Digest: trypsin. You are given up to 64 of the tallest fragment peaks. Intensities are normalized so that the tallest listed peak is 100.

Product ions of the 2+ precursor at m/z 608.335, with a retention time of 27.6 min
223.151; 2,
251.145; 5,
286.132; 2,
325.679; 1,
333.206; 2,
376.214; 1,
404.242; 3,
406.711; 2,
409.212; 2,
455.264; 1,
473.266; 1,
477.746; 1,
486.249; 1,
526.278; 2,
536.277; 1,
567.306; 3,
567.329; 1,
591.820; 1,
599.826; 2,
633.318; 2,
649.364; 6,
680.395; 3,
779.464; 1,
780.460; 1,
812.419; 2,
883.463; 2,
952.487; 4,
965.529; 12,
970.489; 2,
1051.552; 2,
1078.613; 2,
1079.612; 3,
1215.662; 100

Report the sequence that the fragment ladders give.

Neutral precursor mass: 1214.655 Da, from m/z 608.335 at charge 2+.

y ions: C-terminus first, starting mass water plus a proton (19.018):
y 333.206: +314.188 = a gap consistent with K + W
y 404.242: +71.036 = A
y 567.306: +163.064 = Y
y 680.395: +113.089 = L/I
y 779.464: +99.069 = V
y 965.529: +186.065 = a gap consistent with W, or A + D, or E + G
y 1078.613: +113.084 = L/I
The gap from the last y ion to the whole peptide (MH+) is 137.05, which corresponds to H

b series (read from the N-terminus; start 1.007, a proton):
b2 251.145: +250.138 = a gap consistent with H + L/I
b 536.277: +285.132 = a gap consistent with E + R, or V + W
b 649.364: +113.087 = L/I
b 812.419: +163.055 = Y
b 883.463: +71.044 = A
b 970.489: +87.026 = S
Step from the last b ion to MH+ less water: 227.16 = a gap consistent with K + V

That gives HL{186.065}VLYAS{227.16}; these steps do not settle the rest. L = Leu or Ile.

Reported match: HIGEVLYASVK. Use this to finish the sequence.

The gap of 186.065 is GE, calculated 186.064.
The gap of 227.16 is VK, calculated 227.163.
Whole peptide: calculated 1214.666 Da, measured 1214.655.

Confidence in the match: very strong
Fragment ions:
  223.151 a2
  251.145 b2
  333.206 y3
  404.242 y4
  406.711 b7²⁺
  526.278 b10-H2O²⁺
  536.277 b5
  567.306 y5
  599.826 precursor-NH3²⁺
  649.364 b6
  680.395 y6
  779.464 y7
  812.419 b7
  883.463 b8
  952.487 b9-H2O
  965.529 y9
  970.489 b9
  1051.552 b10-H2O
  1078.613 y10
  1215.662 precursor